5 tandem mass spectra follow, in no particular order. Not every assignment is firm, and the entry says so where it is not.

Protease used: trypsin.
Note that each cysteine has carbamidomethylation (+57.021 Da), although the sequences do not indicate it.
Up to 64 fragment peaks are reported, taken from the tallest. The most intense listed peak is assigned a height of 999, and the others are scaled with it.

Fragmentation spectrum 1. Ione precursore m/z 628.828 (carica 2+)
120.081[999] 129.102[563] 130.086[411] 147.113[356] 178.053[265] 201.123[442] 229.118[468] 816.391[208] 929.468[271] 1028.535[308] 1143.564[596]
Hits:
1. LDVEDFLQKK plus a sodium ion in place of a proton (+21.982 Da), site not determined (0.40)
2. VEVQYDKTFK (0.15)
3. another sequence or form (0.45)
Different peptides fit this precursor.
Labelled peaks (best match): 120.081 imm(F), 129.102 y1-H2O, 130.086 y1-NH3, 147.113 y1, 201.123 a2, 229.118 b2, 929.468 y7, 1028.535 y8, 1143.564 y9

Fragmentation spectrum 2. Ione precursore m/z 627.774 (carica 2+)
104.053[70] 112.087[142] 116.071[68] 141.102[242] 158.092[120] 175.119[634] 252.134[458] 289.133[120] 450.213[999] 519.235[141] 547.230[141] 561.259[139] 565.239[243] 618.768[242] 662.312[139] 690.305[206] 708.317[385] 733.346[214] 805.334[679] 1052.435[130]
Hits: no peptide assigned

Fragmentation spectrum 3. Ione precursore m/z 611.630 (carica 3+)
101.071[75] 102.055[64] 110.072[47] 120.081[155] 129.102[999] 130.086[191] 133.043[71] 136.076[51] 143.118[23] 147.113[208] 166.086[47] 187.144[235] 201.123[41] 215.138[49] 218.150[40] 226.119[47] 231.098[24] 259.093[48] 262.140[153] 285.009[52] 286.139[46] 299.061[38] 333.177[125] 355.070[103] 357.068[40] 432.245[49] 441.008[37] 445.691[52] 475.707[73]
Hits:
1. TEAGEEESVENIEVVAK (0.30)
2. KKMVDEAM(+15.99)SLFEEMK at M+1 (0.05)
3. another sequence or form (0.65)
Labelled peaks (best match): 102.055 imm(E), 129.102 y1-H2O, 130.086 y1-NH3, 147.113 y1, 201.123 y2-NH3, 218.150 y2, 231.098 b2

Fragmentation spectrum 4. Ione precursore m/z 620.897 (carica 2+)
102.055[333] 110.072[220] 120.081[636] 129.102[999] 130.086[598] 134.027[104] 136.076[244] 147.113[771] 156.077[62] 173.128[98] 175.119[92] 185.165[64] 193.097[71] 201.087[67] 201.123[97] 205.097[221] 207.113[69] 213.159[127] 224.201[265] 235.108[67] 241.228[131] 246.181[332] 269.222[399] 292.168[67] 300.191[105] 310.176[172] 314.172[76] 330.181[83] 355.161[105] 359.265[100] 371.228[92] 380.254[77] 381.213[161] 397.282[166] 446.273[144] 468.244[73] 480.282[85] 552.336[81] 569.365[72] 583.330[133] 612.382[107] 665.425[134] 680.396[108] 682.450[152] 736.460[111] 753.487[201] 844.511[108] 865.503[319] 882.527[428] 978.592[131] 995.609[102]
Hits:
1. TVLPTGITVLVK (0.45)
2. ELKRIIELVK (0.10)
3. another sequence or form (0.45)
Different peptides fit this precursor.
Labelled peaks (best match): 129.102 y1-H2O, 130.086 y1-NH3, 147.113 y1, 173.128 a2, 201.123 b2, 246.181 y2, 359.265 y3, 371.228 int GITV, 612.382 precursor-NH3^2, 882.527 b9, 995.609 b10

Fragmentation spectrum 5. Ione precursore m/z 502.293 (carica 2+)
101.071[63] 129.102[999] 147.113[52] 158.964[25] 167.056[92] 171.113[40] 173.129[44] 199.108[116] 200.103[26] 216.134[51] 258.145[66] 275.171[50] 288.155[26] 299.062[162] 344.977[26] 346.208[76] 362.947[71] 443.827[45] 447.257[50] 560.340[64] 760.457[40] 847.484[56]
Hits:
1. KSVSASSPLK (0.60)
2. another sequence or form (0.40)
Labelled peaks: 129.102 y1-H2O, 147.113 y1, 199.108 b2-NH3, 216.134 b2